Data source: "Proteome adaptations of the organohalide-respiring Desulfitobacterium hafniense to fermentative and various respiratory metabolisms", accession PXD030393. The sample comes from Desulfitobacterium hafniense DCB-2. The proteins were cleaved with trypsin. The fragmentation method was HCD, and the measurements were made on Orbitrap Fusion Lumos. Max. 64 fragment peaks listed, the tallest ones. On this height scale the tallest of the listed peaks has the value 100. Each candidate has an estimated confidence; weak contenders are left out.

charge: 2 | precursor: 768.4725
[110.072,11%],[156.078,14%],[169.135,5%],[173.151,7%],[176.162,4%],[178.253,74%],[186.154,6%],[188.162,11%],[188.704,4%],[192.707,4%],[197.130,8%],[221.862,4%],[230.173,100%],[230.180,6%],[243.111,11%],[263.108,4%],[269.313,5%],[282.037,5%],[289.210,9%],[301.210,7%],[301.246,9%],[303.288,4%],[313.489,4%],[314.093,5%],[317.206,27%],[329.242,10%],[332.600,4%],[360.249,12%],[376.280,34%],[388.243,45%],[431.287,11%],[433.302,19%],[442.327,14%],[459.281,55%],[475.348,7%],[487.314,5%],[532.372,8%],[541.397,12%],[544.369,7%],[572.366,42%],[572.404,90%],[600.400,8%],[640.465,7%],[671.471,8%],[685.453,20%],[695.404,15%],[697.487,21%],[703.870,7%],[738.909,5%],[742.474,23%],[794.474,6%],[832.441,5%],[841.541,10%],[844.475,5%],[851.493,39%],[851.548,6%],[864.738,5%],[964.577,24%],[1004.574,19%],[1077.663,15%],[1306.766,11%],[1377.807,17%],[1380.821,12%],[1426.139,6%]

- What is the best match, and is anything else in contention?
  (tmt)-SAALLGVM(diox)VGK(tmt) (probable)

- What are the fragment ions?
  230.173: cleaved tag; 263.108: int VM(diox); 289.210: a1; 317.206: b1; 360.249: a2; 376.280: y1; 388.243: b2; 431.287: a3; 433.302: y2; 459.281: b3; 532.372: y3; 544.369: a4; 572.366: b4; 685.453: b5; 695.404: y4; 742.474: b6; 794.474: y5; 841.541: b7; 851.493: y6; 964.577: y7; 1004.574: b8; 1077.663: y8